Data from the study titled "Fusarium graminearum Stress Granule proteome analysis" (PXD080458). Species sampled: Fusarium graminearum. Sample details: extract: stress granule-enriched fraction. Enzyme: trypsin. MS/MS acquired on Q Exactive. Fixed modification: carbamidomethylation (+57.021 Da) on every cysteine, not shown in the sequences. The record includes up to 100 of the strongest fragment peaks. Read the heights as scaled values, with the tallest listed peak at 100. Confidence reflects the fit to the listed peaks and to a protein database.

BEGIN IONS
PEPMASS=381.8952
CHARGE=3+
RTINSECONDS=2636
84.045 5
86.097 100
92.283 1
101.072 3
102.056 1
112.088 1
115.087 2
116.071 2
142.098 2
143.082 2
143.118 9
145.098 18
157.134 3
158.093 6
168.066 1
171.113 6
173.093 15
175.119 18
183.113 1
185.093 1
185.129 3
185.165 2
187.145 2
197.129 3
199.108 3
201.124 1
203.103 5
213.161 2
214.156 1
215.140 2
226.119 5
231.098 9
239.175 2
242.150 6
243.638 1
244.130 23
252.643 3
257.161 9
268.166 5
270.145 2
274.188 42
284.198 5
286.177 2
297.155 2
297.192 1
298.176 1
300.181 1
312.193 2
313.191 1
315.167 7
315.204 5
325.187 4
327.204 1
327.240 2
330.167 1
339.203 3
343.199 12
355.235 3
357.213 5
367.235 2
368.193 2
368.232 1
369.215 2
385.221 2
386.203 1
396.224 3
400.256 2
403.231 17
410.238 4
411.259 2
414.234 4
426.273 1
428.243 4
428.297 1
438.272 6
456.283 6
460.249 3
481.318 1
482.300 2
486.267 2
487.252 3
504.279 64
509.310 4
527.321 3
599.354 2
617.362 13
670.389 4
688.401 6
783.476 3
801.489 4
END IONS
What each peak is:
175.119,y1
274.188,y2
403.231,y3
504.279,y4
252.643,y4(2+)
617.362,y5
688.401,y6
801.489,y7
173.093,b2
244.130,b3
343.199,b4
456.283,b5
527.321,b6
158.093,y1-17
257.161,y2-17
385.221,y3-18
386.203,y3-17
486.267,y4-18
487.252,y4-17
243.638,y4-18(2+)
599.354,y5-18
300.181,y5-18(2+)
670.389,y6-18
783.476,y7-18
226.119,b3-18
325.187,b4-18
438.272,b5-18
509.310,b6-18
145.098,a2
315.204,a4
115.087,int(AA-28)
143.082,int(AA)
143.118,int(AV-28)
157.134,int(LA-28)
171.113,int(AV)
185.129,int(LA)
185.165,int(VL-28)
187.145,int(IT-28)
197.129,int(IT-18)
203.103,int(TE-28)
213.161,int(VL)
215.140,int(IT)
231.098,int(TE)
242.150,int(AAV)
268.166,int(AIT-18)
284.198,int(AVL)
286.177,int(AIT)
330.167,int(TEV)
355.235,int(AAVL)
84.045,imm(E-18)
86.097,imm(L/I)
102.056,imm(E)
112.088,imm(R-17)
Candidates, best first:
1. TAAVLAITEVR, probability 99%
Modifications: none
Formula: C50H90N14O16
Monoisotopic mass: 1142.6659 Da
Matched intensity: 86%
Cleavages seen: 9 of 10
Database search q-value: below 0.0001
Precursor neutral mass: 1142.664 Da
Stretches of unproven order: T1-A2